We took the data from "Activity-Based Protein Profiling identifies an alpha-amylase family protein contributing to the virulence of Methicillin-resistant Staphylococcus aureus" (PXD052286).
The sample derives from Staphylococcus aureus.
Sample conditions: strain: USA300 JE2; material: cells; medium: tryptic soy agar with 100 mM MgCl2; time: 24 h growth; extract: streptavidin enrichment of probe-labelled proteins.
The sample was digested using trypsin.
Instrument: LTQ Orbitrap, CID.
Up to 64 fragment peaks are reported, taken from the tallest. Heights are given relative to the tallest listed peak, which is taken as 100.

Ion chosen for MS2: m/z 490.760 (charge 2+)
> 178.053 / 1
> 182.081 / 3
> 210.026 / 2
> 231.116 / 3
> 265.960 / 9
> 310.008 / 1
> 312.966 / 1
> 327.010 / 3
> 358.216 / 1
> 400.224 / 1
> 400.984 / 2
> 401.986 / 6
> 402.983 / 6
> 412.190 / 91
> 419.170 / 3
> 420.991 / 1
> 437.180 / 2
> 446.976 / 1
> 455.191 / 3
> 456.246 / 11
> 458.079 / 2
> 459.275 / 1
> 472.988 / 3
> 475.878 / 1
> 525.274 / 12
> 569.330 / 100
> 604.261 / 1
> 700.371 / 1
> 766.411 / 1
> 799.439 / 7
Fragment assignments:
y1 +Y	182.08
y3 +MV	412.19
y4 +I	525.27
b5	456.25
b6 +I	569.33
b7 +M	700.37
b8 +V	799.44
int MV	231.12
Call: AEIAAIMVY
Probability correct: 95%
Mods: none
Elemental formula: C45H73N9O13S
Theoretical neutral mass: 979.5049 Da
Matched intensity: 81%
Bond coverage: 4 of 8
Source protein: 1-pyrroline-5-carboxylate dehydrogenase (rocA, P63939)
Taxon: Staphylococcus aureus
Termini: one end was not made by the enzyme
Residues whose order the peaks leave open: A1-A5